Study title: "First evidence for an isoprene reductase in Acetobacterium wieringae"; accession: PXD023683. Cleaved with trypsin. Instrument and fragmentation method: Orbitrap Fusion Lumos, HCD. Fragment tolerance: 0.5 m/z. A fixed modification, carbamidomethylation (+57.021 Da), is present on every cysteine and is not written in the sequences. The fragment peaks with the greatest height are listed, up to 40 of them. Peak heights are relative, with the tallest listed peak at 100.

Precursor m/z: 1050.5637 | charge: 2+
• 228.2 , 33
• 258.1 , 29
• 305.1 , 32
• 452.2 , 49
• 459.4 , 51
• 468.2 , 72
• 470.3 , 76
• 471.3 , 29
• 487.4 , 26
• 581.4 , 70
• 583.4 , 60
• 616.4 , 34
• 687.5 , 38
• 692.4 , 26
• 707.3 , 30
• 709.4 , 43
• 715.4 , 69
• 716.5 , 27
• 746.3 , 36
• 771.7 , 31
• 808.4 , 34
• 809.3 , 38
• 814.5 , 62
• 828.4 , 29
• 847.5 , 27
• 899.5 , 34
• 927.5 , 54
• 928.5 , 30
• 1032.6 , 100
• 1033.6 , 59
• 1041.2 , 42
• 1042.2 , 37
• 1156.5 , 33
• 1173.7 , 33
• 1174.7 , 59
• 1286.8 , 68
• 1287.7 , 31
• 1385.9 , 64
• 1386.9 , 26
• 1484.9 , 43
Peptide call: KTEQEVVLTQQEEVLAQK (0.99)
Modifications: none | Formula: C90H154N24O33 | Explained intensity: 49% | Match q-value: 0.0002 | Precursor neutral mass: 2099.113 Da
Identified fragments: [(470.3, "b4-NH3"), (715.4, "b6"), (1286.8, "y11"), (1385.9, "y12"), (814.5, "b7"), (927.5, "b8"), (459.4, "y4"), (1484.9, "y13"), (687.5, "y6"), (899.5, "a8"), (616.4, "b5"), (1173.7, "y10"), (1156.5, "b10"), (1287.7, "y11 M+1"), (928.5, "b8 M+1"), (258.1, "y2-NH3"), (471.3, "b4-NH3 M+1"), (716.5, "b6 M+1"), (1386.9, "y12 M+1"), (487.4, "b4")]